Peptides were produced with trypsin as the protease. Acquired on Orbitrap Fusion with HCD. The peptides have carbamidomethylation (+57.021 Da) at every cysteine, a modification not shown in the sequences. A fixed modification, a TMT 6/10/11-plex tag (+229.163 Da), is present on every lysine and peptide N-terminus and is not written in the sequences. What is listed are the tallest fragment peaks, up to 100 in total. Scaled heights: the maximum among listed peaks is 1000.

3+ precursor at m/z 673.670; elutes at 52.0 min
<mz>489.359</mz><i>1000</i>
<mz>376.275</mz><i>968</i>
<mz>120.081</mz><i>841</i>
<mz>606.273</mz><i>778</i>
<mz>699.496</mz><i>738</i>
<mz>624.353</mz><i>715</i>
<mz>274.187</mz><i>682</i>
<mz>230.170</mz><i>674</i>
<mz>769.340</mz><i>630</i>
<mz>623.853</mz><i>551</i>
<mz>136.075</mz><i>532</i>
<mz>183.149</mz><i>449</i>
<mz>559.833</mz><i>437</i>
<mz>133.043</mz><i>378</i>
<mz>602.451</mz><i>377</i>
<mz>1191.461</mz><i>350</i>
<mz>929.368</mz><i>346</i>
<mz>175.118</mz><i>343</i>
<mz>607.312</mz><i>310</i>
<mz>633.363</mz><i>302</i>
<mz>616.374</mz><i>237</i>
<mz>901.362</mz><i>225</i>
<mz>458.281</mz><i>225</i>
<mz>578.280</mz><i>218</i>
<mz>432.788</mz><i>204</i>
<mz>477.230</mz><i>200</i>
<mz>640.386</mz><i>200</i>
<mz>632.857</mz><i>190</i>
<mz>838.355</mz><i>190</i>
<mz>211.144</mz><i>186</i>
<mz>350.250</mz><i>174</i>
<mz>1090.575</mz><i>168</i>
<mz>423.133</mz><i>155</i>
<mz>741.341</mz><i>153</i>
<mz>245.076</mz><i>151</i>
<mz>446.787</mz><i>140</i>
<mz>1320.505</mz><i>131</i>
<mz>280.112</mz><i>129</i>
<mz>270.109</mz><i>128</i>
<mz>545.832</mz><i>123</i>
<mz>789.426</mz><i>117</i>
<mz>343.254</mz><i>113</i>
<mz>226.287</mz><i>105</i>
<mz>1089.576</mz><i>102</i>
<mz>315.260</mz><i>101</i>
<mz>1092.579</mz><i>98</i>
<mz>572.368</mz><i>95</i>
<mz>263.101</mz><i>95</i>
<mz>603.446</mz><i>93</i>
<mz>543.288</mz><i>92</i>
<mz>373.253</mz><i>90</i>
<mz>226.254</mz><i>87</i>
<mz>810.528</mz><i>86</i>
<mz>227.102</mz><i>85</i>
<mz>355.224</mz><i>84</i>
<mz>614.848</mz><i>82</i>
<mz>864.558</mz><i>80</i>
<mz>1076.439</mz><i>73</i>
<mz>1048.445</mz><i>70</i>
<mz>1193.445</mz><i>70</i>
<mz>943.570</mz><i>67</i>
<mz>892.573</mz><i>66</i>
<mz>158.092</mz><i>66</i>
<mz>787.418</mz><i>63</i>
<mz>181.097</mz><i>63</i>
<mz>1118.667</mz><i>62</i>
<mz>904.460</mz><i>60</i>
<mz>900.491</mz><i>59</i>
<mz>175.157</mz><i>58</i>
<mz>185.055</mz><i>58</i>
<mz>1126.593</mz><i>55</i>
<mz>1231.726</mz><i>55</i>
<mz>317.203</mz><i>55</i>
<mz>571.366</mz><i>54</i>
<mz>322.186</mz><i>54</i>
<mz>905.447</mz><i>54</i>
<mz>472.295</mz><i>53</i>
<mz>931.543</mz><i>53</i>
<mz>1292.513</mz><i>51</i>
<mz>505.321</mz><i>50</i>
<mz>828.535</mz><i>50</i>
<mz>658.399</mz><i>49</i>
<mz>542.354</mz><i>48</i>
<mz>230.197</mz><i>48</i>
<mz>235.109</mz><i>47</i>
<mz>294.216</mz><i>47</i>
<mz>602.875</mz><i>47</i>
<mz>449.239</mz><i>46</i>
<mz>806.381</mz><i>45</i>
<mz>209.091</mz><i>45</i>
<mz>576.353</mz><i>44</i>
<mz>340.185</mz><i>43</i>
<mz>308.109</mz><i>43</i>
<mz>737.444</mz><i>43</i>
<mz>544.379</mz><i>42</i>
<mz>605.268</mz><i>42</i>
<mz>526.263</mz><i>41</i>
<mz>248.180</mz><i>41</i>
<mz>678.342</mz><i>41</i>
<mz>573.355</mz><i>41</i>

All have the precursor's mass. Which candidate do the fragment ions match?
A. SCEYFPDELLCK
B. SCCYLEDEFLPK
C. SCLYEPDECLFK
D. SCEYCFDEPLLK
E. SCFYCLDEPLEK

D
b and y ions with a match: 5 for A, 3 for B, 3 for C, 16 for D and 4 for E.

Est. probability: 99%
Peak identities:
| m/z | ion |
|---|---|
| 120.08 | imm F |
| 133.04 | imm C(cam) |
| 136.08 | imm Y |
| 183.15 | internal PL-CO |
| 209.09 | internal EP-H2O |
| 211.14 | internal PL |
| 227.10 | internal EP |
| 230.17 | tag ion |
| 235.11 | internal FD-CO |
| 245.08 | internal DE |
| 263.10 | internal FD |
| 317.20 | b1 |
| 340.19 | internal EPL |
| 350.25 | y4++ |
| 376.28 | y1 |
| 423.13 | internal CFD |
| 449.24 | a2 |
| 472.30 | y6++ |
| 477.23 | b2 |
| 489.36 | y2 |
| 578.28 | a3 |
| 602.45 | y3 |
| 606.27 | b3 |
| 699.50 | y4 |
| 741.34 | a4 |
| 769.34 | b4 |
| 810.53 | y5-H2O |
| 828.54 | y5 |
| 929.37 | b5 |
| 943.57 | y6 |
| 1048.45 | a6 |
| 1076.44 | b6 |
| 1191.46 | b7 |
| 1292.51 | a8 |
| 1320.51 | b8 |